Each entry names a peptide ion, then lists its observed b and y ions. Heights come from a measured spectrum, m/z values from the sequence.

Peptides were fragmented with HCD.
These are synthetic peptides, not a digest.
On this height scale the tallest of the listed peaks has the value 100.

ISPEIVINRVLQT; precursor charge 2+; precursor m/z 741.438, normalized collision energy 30
120.066 8 y1
201.123 19 b2
248.124 27 y2
361.208 8 y3
427.219 24 b4
511.803 6 b9^2
540.303 12 b5
561.338 5 b10^2
616.378 8 y5
639.371 12 b6
641.380 61 y11^2
730.421 46 y6
843.505 87 y7
942.573 100 y8
1022.599 6 b9
1055.657 50 y9
1121.668 17 b10
1184.700 18 y10
1234.752 22 b11
1281.753 29 y11
1368.785 4 y12

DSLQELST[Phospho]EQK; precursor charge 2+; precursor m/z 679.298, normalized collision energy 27
147.113 24 y1
203.066 26 b2
275.171 27 y2
316.150 25 b3
404.214 17 y3
444.209 28 b4
521.726 30 y8^2
573.251 54 b5
578.268 35 y9^2
585.228 17 y4
672.260 88 y5
686.336 28 b6
785.344 97 y6
914.387 100 y7
1042.445 14 y8

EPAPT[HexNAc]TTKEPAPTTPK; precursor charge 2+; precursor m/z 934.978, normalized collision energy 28
147.113 2 y1
227.103 3 b2
244.166 100 y2
298.140 10 b3
345.213 16 y3
543.314 39 y5
585.822 4 y11^2
711.404 61 y7
786.412 21 y13^2
821.930 4 y14^2
840.446 28 y8
870.457 3 y15^2
968.541 25 y9
1069.589 20 y10
1170.636 13 y11
1423.695 14 b12

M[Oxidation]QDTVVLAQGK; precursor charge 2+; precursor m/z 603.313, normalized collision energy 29
147.113 22 y1
204.134 31 y2
276.101 46 b2
332.193 30 y3
391.128 22 b3
403.230 52 y4
492.176 11 b4
516.314 62 y5
591.244 13 b5
615.382 76 y6
690.313 6 b6
714.451 37 y7
815.499 54 y8
930.525 100 y9
1058.584 13 y10

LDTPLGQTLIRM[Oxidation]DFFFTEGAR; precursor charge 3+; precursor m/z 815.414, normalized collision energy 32
175.119 10 y1
229.118 55 b2
303.178 13 y3
330.166 12 b3
533.268 9 y5
680.336 14 y6
696.822 16 y11^2
753.364 6 y12^2
809.906 5 y13^2
827.405 15 y7
860.430 25 y14^2
924.459 16 y15^2
952.970 100 y16^2
974.473 18 y8
1009.512 41 y17^2
1058.038 65 y18^2
1100.043 3 b19^2
1108.562 15 y19^2
1166.076 10 y20^2

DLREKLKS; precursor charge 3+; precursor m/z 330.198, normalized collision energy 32
106.050 100 y1
229.118 18 b2
234.145 68 y2
347.229 25 y3
378.224 14 b6^2
380.737 30 y6^2
385.219 32 b3
437.279 22 y7^2
442.272 19 b7^2
514.262 22 b4
642.357 64 b5
755.441 21 b6

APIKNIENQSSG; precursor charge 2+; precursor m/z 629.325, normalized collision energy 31
163.071 96 y2
169.097 75 b2
250.103 56 y3
282.181 34 b3
378.162 13 y4
383.727 12 b7^2
410.276 25 b4
440.748 48 b8^2
492.205 16 y5
504.777 73 b9^2
524.319 22 b5
548.293 35 b10^2
591.809 5 b11^2
593.807 23 y11^2
637.403 60 b6
766.446 100 b7
880.489 66 b8
976.469 22 y9
1008.547 57 b9
1089.553 11 y10
1095.579 18 b10
1186.606 6 y11

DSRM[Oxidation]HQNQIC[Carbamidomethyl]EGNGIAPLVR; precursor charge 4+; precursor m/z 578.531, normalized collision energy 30
175.119 8 y1
242.666 31 y4^2
274.187 4 y2
278.184 10 y5^2
387.271 10 y3
443.185 3 b7^2
484.324 84 y4
507.215 19 b8^2
548.560 28 b14^3
555.361 100 y5
563.757 20 b9^2
643.262 4 b5
643.772 16 b10^2
668.445 7 y6
708.293 15 b11^2
725.467 8 y7
736.804 13 b12^2
771.320 4 b6
793.825 9 b13^2
822.336 61 b14^2
878.878 5 b15^2
1013.422 2 b8
1126.506 5 b9

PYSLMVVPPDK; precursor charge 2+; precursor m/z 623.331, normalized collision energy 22
147.113 2 y1
261.123 42 b2
348.155 16 b3
359.193 2 y3
456.245 99 y4
461.239 13 b4
555.314 16 y5
592.280 15 b5
654.382 24 y6
691.348 30 b6
785.423 30 y7
790.417 43 b7
887.470 3 b8
898.507 12 y8
985.539 100 y9
1148.602 19 y10

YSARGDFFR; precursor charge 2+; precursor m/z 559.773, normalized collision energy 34
175.119 100 y1
251.103 10 b2
322.187 5 y2
399.206 4 y6^2
434.725 6 y7^2
469.256 50 y3
478.241 8 b4
584.283 4 y4
641.304 19 y5
650.289 49 b6
797.358 18 b7
944.426 13 b8

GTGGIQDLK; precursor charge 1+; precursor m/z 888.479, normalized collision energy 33
147.113 39 y1
159.076 7 b2
216.098 8 b3
260.197 89 y2
273.119 77 b4
375.224 75 y3
386.203 64 b5
503.282 100 y4
514.262 26 b6
616.366 22 y5
629.289 75 b7
673.388 30 y6
730.409 61 y7
742.373 33 b8
831.457 10 y8

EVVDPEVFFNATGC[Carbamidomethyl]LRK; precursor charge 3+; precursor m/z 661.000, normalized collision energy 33
147.113 3 y1
229.118 44 b2
303.214 5 y2
317.179 1 y5^2
328.187 2 b3
367.703 4 y6^2
403.221 3 y7^2
416.298 4 y3
443.214 4 b4
460.243 4 y8^2
533.777 11 y9^2
540.266 8 b5
576.329 5 y4
607.311 26 y10^2
633.350 30 y5
656.845 32 y11^2
669.309 3 b6
721.366 15 y12^2
734.398 37 y6
768.377 1 b7
769.893 100 y13^2
805.435 29 y7
827.406 18 y14^2
876.941 9 y15^2
915.446 1 b8
919.478 49 y8
1066.546 47 y9
1213.615 55 y10
1312.683 15 y11
1441.726 3 y12